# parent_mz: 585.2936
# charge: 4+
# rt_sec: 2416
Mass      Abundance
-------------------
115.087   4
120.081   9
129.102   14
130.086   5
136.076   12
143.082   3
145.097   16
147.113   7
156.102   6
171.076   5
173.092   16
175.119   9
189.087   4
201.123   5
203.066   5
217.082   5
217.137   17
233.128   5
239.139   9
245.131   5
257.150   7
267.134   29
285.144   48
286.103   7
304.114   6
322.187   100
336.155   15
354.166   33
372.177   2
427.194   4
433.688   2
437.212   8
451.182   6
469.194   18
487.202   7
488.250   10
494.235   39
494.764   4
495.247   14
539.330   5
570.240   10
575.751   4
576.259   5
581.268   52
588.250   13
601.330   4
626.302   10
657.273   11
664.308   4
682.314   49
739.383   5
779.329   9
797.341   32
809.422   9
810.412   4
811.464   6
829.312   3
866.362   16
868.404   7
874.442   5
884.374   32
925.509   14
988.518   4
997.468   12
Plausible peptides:
1. [+42.0106]-EELKRDLAKDITSDTSGDFR (prob. 85%)
Modifications: acetylation on the N-terminus
Chemical formula: C98H160N28O38
Calculated monoisotopic mass: 2337.1448 Da
Mass error: +0.2 ppm
Intensity explained: 47%
Cleavages seen: 8 of 19
From protein: Annexin A1 (ANXA1, P04083)
Position in protein: 158-177
Observed mass: 2337.145 Da
Residues the ladder does not order: E1-T12
Assignments: {"322.187": "y2", "581.268": "y5", "682.314": "y6", "494.235": "y4", "884.374": "y8", "797.341": "y7", "866.362": "y8-H2O", "120.081": "imm F", "175.119": "y1", "779.329": "y7-H2O", "437.212": "y3", "286.103": "internal TSD-H2O", "304.114": "internal TSD", "217.082": "internal DT", "171.076": "internal TS-H2O", "203.066": "internal SD", "664.308": "y6-H2O", "189.087": "internal TS", "433.688": "y8-H2O²⁺"}

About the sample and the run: Material from Homo sapiens was analysed. The proteins underwent trypsin digestion. For these spectra the fragmentation method was HCD.